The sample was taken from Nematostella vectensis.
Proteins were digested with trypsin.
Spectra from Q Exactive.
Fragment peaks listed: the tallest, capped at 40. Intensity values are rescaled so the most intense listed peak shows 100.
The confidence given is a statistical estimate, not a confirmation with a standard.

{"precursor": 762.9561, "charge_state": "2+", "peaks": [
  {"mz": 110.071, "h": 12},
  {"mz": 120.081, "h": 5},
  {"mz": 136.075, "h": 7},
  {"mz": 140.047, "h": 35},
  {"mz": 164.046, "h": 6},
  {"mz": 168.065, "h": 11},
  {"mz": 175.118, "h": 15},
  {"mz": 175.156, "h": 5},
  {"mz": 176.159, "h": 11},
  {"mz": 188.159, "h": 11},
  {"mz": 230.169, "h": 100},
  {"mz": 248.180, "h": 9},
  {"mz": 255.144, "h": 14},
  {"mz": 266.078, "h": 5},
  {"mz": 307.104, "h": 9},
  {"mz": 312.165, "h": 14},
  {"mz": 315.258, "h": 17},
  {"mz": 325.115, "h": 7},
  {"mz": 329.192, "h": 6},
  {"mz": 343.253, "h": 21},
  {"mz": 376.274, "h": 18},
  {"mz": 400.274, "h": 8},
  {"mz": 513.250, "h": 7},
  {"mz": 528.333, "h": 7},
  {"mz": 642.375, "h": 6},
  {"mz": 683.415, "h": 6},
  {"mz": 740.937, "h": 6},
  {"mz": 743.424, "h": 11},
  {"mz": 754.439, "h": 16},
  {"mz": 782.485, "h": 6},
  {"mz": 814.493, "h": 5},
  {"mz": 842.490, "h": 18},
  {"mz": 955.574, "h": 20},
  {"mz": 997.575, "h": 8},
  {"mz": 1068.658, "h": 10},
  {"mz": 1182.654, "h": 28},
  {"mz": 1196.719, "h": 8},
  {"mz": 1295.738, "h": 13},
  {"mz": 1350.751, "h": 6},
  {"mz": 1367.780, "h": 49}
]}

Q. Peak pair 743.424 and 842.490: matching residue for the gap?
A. It works out to 99.066, which fits valine (V) (residue mass 99.068).

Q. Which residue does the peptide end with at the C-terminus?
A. R, that is, arginine.

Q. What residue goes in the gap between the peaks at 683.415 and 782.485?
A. The residue matching the gap of 99.070 is valine (V), residue mass 99.068.

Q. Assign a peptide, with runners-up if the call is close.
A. (tmt)-LGQNTVLLQGPR (prob. 0.99)

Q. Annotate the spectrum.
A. {"175.118": "y1", "329.192": "y3", "683.415": "y6", "782.485": "y7", "997.575": "y9", "1182.654": "y11", "343.253": "b1", "400.274": "b2", "528.333": "b3", "642.375": "b4", "743.424": "b5", "842.490": "b6", "955.574": "b7", "1068.658": "b8", "1196.719": "b9", "255.144": "y2-NH3", "312.165": "y3-NH3", "315.258": "a1", "814.493": "a6", "754.439": "p-NH3++", "230.169": "tag ion"}

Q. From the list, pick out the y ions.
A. y1, y3, y6, y7, y9 and y11.

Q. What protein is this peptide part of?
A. Large ribosomal subunit protein uL15/eL18 domain-containing protein (NEMVEDRAFT_v1g236404, A7RJH9), residues 132 to 143.

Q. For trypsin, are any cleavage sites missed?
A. None.